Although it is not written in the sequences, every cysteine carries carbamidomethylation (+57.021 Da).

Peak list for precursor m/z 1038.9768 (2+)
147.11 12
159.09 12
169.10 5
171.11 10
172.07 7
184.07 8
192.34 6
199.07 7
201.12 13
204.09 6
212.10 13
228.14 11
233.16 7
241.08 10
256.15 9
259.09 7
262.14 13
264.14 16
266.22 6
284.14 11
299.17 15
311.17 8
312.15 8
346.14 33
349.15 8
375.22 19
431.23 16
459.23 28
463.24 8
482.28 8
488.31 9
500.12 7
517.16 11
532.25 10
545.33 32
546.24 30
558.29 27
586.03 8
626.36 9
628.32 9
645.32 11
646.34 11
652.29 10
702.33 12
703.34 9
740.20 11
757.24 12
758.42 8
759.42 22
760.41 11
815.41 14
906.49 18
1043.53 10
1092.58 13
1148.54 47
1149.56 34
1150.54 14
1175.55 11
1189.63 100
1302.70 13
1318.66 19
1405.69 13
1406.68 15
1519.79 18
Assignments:
- y1 +K, 147.11
- y2 +D, 262.14
- y3 +I, 375.22
- y4 +I, 488.31
- y5 +G, 545.33
- y7 +DV, 759.42
- y8 +F, 906.49
- y9 +W, 1092.58
- y10 +P, 1189.63
- y11 +L, 1302.70
- b2 +EE, 259.09
- b2-H2O, 241.08
- internal-PWFD, 546.24
- internal-PWFDVG, 702.33
- immonium W, 159.09
Sequence: EENGDDDLPWFDVGIIDK (99%)
PTMs: none
Theoretical neutral mass: 2075.9324 Da
Precursor mass error: +3.2 ppm
Intensity explained: 34%
Bonds covered: 11 of 17
Observed mass: 2075.939 Da
Order not shown by the fragments: N3-D7, D12-V13

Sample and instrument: The runs appear to be proteomic (1 µg total) injections of what may be sand samples, possibly extracted with acetic acid. They fall into two groups (e1 and e2) with three runs each. Proteins were cut into peptides with trypsin. Peptide fragmentation: HCD.